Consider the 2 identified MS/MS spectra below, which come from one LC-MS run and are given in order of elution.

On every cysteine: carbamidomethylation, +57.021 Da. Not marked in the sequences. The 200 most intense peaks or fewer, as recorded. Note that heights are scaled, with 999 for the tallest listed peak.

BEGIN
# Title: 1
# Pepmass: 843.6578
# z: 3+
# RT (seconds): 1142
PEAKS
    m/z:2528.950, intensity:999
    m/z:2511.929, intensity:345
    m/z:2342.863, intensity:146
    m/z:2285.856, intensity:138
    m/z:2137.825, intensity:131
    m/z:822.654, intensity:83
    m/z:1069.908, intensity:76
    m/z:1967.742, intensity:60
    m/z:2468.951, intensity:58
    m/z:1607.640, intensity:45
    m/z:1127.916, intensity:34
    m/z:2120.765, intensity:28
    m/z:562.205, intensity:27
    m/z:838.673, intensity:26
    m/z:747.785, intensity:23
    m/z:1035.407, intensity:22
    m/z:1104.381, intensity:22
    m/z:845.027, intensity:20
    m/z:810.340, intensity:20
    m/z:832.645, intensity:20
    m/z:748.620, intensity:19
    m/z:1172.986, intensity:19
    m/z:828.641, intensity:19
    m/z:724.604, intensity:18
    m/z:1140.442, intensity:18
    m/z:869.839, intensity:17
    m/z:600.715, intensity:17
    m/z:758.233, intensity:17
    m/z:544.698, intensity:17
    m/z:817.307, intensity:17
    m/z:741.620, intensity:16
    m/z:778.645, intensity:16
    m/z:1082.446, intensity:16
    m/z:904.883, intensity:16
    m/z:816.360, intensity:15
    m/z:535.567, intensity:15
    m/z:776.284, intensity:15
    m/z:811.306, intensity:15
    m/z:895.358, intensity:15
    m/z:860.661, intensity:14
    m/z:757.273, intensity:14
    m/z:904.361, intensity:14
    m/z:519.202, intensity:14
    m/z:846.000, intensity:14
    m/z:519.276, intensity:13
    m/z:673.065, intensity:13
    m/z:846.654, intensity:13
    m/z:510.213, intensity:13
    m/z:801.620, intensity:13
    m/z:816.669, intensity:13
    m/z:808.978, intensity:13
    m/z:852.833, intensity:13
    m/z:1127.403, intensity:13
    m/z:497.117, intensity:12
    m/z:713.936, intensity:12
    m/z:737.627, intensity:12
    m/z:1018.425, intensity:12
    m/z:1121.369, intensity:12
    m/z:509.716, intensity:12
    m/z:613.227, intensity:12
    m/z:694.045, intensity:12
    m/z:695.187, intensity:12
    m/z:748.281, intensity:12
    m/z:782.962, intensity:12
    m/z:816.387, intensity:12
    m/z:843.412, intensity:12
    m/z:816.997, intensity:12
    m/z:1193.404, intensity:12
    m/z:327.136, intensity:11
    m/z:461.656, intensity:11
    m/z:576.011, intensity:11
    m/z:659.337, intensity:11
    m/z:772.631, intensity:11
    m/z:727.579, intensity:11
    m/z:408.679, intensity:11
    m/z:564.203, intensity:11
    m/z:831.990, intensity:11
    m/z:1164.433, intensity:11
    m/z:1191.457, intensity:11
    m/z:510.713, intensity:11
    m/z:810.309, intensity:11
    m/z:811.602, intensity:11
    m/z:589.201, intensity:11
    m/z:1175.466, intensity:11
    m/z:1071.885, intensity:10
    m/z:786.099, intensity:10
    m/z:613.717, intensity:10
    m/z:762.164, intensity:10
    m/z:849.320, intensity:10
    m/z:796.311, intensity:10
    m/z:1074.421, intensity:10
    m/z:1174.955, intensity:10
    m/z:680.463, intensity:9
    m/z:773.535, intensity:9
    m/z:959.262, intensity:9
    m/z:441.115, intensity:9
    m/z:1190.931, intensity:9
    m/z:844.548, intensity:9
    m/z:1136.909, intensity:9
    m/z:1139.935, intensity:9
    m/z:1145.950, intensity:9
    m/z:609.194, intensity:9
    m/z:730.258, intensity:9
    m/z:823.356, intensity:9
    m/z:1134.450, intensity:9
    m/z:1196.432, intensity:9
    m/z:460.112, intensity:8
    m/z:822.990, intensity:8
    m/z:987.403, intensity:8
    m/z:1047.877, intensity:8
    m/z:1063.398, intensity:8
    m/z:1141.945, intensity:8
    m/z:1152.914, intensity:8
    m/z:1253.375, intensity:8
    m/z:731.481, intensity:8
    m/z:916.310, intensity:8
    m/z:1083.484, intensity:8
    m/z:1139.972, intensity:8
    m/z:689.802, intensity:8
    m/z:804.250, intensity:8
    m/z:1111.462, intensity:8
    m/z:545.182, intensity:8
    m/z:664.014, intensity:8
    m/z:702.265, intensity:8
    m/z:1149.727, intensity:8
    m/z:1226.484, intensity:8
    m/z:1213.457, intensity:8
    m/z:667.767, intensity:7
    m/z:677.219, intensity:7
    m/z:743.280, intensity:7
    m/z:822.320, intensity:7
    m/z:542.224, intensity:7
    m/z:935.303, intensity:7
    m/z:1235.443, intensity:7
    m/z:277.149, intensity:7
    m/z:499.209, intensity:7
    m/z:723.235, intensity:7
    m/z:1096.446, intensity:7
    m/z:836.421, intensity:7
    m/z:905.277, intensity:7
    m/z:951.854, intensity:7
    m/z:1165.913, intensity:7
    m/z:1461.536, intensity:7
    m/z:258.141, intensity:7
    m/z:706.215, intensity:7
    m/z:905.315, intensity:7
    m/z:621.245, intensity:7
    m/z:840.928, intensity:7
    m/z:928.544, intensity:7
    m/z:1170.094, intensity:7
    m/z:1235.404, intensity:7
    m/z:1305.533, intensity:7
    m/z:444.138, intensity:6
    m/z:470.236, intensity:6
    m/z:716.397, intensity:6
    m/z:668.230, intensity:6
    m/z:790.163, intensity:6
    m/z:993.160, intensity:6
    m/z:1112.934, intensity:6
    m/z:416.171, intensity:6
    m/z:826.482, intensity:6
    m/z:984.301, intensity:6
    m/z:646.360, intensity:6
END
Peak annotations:
| m/z | ion |
|---|---|
| 519.276 | y4 |
| 816.360 | y6 |
| 408.679 | y6^2+ |
| 1018.425 | y8 |
| 509.716 | y8^2+ |
| 667.767 | y11^2+ |
| 747.785 | y12^2+ |
| 1607.640 | y13 |
| 904.361 | y15^2+ |
| 1967.742 | y16 |
| 2285.856 | y19 |
| 2342.863 | y20 |
| 562.205 | b5 |
| 1035.407 | b9 |
| 1069.908 | b18^2+ |
| 1127.403 | b19^2+ |
| 258.141 | y2-H2O |
| 895.358 | y15-H2O^2+ |
| 545.182 | b5-NH3 |
| 905.277 | b8-NH3 |
| 2120.765 | b18-H2O |
| 822.320 | parent-CH4SO^3+ |
| 2528.950 | parent |
| 748.281 | y12^2+ M+1 |
Candidate sequences:
1. WGM(ox)GNCAELCSNDSDCHKDEK [99%]

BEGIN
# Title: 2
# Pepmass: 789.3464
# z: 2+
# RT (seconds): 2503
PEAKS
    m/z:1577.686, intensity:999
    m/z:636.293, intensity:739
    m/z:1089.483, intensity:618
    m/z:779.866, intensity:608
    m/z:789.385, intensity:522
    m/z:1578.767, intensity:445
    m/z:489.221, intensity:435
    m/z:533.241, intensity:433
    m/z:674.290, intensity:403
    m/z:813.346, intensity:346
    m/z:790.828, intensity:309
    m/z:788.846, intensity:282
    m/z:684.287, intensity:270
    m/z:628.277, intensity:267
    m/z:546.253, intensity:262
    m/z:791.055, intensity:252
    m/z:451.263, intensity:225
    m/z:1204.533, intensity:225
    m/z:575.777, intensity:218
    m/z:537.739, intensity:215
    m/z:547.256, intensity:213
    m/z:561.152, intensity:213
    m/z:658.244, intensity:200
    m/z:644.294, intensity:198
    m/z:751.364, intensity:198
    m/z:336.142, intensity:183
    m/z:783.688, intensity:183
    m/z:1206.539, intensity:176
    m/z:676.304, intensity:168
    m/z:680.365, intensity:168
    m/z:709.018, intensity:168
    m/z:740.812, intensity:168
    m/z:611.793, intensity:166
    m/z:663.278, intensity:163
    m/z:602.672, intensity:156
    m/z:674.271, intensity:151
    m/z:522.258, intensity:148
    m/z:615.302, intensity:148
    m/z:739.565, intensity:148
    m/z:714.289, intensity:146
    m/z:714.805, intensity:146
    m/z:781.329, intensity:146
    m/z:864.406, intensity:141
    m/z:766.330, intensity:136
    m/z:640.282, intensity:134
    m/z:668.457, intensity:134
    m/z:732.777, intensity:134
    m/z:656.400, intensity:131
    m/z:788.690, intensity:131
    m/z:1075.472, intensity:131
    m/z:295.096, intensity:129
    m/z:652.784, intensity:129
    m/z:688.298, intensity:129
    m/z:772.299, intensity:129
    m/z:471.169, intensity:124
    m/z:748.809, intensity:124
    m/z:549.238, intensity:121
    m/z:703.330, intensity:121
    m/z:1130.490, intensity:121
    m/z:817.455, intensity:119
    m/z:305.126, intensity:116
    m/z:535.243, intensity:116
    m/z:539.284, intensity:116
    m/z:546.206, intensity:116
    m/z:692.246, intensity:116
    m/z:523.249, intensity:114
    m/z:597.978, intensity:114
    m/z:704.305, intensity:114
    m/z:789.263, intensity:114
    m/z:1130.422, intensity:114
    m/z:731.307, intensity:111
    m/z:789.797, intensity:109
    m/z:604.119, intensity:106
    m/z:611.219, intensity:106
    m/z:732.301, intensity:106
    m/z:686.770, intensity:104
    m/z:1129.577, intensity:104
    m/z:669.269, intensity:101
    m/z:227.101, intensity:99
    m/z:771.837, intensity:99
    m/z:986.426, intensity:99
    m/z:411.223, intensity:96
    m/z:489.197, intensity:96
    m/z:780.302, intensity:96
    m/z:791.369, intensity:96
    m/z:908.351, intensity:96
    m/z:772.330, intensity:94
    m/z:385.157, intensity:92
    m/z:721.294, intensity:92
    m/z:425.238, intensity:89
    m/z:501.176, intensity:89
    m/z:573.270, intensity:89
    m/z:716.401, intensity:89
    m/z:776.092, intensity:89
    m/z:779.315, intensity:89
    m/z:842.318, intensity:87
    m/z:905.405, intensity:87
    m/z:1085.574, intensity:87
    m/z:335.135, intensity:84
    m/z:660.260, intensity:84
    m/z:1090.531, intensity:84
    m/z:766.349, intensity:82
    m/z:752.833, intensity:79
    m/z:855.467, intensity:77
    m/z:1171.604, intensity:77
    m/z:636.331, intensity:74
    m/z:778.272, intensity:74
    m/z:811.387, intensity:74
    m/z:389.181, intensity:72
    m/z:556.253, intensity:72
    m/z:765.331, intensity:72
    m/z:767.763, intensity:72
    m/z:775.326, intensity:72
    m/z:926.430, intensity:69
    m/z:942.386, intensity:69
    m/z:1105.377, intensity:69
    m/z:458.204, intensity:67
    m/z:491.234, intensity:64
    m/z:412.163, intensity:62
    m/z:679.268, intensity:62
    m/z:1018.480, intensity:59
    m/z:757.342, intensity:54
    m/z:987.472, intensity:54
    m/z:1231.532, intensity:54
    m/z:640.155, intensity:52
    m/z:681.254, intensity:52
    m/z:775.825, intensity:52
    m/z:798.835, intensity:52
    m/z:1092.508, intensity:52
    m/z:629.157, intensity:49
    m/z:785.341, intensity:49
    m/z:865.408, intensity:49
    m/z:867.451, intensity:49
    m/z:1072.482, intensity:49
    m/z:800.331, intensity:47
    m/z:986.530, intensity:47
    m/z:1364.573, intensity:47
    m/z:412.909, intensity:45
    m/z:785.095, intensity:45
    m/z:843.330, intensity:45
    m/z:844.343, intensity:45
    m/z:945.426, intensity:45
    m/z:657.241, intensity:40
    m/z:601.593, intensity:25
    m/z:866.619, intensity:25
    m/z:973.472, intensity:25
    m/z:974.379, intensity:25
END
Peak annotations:
| m/z | ion |
|---|---|
| 489.221 | y4 |
| 636.293 | y5 |
| 765.331 | y6 |
| 864.406 | y7 |
| 1204.533 | y10 |
| 1364.573 | y11 |
| 714.289 | b6 |
| 813.346 | b7 |
| 942.386 | b8 |
| 1089.483 | b9 |
| 1072.482 | y9-H2O |
| 674.271 | y11-NH3^2+ |
| 731.307 | y12-NH3^2+ |
| 471.169 | b4-NH3 |
| 1577.686 | parent |
| 865.408 | y7 M+1 |
Candidate sequences:
1. VNCNPEVEFPCGR [90%]

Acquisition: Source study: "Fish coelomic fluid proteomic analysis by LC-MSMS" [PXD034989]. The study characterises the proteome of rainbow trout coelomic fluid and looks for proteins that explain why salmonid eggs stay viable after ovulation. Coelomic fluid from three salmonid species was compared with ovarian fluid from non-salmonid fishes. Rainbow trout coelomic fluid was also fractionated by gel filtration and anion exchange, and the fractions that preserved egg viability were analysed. enzyme=trypsin. Measured on timsTOF Pro.